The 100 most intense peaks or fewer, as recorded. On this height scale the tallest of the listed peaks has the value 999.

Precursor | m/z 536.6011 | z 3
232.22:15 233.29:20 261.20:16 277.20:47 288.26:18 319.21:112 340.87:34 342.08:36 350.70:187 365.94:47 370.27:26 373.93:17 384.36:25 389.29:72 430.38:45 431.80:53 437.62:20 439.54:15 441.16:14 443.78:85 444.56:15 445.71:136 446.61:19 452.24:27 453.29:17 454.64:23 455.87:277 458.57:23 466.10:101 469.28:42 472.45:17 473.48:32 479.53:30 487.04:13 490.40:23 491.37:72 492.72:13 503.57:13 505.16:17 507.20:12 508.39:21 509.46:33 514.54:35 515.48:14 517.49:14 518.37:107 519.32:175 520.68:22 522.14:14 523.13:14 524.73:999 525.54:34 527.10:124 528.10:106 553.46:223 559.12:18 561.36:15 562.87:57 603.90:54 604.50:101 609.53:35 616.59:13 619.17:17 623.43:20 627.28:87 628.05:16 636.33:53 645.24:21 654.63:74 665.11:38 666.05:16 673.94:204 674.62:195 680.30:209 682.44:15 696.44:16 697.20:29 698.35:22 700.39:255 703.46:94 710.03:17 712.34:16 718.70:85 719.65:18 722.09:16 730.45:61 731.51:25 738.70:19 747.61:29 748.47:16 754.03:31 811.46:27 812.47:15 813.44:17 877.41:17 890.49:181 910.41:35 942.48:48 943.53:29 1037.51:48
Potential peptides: {"ESGKPQAPIFSM[Oxidation]SGR": "99%"}
PTMs: oxidation on M12; Calculated mass: 1606.7773 Da; Mass error: +2.6 ppm; Share of listed intensity explained: 31%; Bond coverage: 7 of 14; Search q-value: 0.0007
Matched peaks: 455.87 -> y8^2, 700.39 -> y6, 553.46 -> y5, 350.70 -> y6^2, 890.49 -> b9-H2O, 519.32 -> b10-H2O^2, 445.71 -> y12^3 or b9-H2O^2, 319.21 -> y3, 466.10 -> y4, 627.28 -> b6, 491.37 -> y9^2, 603.90 -> y11^2, 910.41 -> y8

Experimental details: The sample derives from Magallana gigas. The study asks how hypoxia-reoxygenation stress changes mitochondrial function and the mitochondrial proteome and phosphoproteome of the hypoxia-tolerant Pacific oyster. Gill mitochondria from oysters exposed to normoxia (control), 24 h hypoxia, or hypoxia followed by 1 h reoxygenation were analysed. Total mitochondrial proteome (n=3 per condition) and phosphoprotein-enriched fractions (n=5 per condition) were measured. Conditions of this sample: material: gill mitochondria. Cleavage enzyme: trypsin. Fragment ions were generated by CID. Fragment masses are of low resolution, good to about 0.5 m/z.